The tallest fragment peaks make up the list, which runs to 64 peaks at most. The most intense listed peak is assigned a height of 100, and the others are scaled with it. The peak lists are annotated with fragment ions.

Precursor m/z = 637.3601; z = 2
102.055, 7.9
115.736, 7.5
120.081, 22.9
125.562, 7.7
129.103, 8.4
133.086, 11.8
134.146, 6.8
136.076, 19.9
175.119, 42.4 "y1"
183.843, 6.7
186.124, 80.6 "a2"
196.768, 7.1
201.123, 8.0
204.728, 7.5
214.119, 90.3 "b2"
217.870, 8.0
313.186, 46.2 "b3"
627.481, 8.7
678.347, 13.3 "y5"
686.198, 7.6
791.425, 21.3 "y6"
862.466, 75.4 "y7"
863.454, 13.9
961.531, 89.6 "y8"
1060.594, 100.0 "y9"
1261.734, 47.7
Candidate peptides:
1) NVVVALMQMIR - 0.99
Mods: none; Monoisotopic mass: 1272.7046 Da; Precursor error: +0.8 ppm; Explained intensity: 73%; Bonds covered: 6 of 10; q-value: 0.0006; From protein: Guanine nucleotide-binding beta subunit-like protein (Tb11.02.2510, Q385S8); Organism: Trypanosoma brucei; Measured neutral mass: 1272.706 Da; Residues the ladder does not order: N1-V2, M7-I10

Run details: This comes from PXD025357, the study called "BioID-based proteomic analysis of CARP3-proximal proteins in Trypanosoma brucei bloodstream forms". Species: Trypanosoma brucei. Sample conditions: material: cells; time: bloodstream form. The digest was prepared with trypsin. Instrument = Q Exactive. These are deconvoluted peaks, so an ion of higher charge, the precursor included, can appear at its 1+ m/z.